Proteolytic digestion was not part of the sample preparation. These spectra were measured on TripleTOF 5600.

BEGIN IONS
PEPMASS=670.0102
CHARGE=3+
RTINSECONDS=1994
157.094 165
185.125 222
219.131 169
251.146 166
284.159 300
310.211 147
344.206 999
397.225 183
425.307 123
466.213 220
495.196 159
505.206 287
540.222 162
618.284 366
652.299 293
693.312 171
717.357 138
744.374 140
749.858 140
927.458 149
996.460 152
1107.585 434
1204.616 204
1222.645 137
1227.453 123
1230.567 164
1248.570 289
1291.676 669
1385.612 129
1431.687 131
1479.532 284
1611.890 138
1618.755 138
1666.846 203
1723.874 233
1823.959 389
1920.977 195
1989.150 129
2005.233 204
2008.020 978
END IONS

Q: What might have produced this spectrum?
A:
1. SPVLIIHGTEDEVIDFSH: confident, 99%

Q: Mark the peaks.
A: 157.094 a2, 284.159 b3, 310.211 PVL internal, 505.206 y4, 618.284 y5, 693.312 y12++, 717.357 y6, 749.858 y13++, 1230.567 y11-H2O, 1248.570 y11, 1291.676 b12, 1385.612 y12, 1823.959 y16, 1920.977 y17, 2008.020 precursor

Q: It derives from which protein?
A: Alpha/beta hydrolase domain-containing protein 17A (ABHD17A, Q96GS6), residues 245 to 262 (other genes whose proteins hold it: 1).

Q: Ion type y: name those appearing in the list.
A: y4, y5, y6, y11, y12, y13, y16 and y17.

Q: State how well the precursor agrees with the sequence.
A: m/z (calc) = 670.0056; error = +6.9 ppm.

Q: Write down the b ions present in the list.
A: b3 and b12.